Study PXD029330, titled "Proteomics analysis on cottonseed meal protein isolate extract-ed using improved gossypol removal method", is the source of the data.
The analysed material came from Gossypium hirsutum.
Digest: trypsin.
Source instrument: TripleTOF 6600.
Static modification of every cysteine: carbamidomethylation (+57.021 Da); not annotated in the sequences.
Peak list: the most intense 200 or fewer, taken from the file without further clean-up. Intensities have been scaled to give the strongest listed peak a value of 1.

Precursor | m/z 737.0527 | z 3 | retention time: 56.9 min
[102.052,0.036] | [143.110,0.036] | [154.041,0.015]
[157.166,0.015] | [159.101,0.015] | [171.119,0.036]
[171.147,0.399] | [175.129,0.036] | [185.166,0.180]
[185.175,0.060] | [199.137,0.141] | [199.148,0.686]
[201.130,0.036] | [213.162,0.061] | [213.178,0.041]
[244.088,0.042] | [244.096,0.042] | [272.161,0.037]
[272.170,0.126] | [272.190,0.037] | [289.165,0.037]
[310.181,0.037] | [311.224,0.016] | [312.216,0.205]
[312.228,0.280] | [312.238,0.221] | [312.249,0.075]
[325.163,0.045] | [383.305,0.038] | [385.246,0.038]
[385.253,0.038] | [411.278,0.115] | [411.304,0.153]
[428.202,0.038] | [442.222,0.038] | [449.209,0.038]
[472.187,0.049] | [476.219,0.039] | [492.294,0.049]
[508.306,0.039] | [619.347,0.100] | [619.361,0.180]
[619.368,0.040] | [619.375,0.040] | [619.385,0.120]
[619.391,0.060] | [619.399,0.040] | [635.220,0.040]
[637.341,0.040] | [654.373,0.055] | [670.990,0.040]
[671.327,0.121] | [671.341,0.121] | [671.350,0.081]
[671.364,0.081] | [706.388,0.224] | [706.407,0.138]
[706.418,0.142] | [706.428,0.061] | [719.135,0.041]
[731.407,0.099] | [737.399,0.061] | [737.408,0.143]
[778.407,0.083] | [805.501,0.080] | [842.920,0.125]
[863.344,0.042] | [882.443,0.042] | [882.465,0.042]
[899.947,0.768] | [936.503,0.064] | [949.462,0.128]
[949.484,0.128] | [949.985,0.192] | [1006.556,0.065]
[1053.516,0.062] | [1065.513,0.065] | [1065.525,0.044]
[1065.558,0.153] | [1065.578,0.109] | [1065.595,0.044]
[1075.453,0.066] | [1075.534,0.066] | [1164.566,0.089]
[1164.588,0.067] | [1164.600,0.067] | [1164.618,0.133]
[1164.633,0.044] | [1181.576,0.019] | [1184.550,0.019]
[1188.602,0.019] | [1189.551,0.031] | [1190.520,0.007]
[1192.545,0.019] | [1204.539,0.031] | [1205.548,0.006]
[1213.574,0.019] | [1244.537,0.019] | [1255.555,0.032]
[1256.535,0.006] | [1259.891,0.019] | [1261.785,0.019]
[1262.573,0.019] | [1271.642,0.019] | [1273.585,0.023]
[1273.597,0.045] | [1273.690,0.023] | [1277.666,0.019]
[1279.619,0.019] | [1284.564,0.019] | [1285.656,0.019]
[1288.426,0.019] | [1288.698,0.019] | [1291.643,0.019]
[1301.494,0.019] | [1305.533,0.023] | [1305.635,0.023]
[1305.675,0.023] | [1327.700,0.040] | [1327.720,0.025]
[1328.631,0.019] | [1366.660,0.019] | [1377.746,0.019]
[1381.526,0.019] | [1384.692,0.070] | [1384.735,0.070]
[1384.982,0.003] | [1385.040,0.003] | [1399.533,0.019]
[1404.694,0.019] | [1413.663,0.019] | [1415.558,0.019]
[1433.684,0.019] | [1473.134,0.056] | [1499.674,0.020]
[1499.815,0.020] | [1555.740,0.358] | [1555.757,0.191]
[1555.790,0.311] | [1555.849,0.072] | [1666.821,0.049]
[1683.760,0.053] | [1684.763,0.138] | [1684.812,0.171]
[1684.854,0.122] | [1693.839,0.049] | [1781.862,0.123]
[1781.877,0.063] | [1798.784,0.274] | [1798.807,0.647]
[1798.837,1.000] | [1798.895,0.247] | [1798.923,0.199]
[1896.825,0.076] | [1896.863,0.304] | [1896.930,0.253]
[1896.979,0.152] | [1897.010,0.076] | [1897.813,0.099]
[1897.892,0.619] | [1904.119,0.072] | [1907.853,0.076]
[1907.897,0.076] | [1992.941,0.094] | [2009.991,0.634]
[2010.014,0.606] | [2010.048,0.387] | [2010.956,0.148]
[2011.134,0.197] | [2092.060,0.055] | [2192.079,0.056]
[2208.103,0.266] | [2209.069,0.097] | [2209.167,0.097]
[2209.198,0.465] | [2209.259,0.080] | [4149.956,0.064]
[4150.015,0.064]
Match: VVLVNEGNGYVEMVSPHLPR (99%)
Precursor mass error: +0.1 ppm; Bond coverage: 15 of 19; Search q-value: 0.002; Neutral mass: 2208.136 Da; Peptide ends: one end was not made by the enzyme
Labelled peaks:
171.147  a2
199.148  b2
272.170  y2
310.181  y5²⁺
312.228  b3
385.253  y3
411.304  b4
508.306  b5-NH3
619.361  y5
637.341  b6-NH3
654.373  b6
706.407  y6
842.920  y15²⁺
882.465  b9
899.947  y16²⁺
936.503  y8
949.462  y17²⁺
1065.558  y9
1164.618  y10
1327.700  y11
1384.692  y12
1404.694  b13
1555.757  y14
1666.821  y15-H2O
1684.812  y15
1781.862  y16-NH3
1798.837  y16
1897.892  y17
2092.060  y19-H2O